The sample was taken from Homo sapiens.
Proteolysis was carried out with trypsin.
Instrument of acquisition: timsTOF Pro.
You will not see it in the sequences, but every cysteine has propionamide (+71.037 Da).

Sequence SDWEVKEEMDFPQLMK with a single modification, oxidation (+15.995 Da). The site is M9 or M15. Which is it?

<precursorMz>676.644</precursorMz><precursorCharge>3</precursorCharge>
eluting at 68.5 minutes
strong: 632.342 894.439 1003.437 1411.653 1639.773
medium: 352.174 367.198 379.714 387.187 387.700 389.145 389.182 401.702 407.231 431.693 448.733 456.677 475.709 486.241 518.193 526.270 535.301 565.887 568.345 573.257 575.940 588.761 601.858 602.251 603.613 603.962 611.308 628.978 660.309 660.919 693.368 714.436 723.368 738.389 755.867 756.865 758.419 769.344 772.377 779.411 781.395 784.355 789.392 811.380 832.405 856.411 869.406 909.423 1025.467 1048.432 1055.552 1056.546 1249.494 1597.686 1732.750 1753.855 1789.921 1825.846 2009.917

The modification sits at M15, so the peptide is SDWEVKEEMDFPQLM(+15.99)K. The signal assigned to y5 at 632.342, y6 at 779.411 and y7 at 894.439 is compatible with M15 and not with M9.

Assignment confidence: 99%
Explained peaks:
387.187 int. KEE
389.145 b3
389.182 int. QLM(+15.99)
407.231 y3
486.241 int. PQLM(+15.99)
518.193 b4
568.345 y5-CH4SO
632.342 y5
755.867 y12^2+
779.411 y6
811.380 y13-H2O^2+
894.439 y7
1003.437 b8
1249.494 b10
1411.653 y11
1639.773 y13
1825.846 y14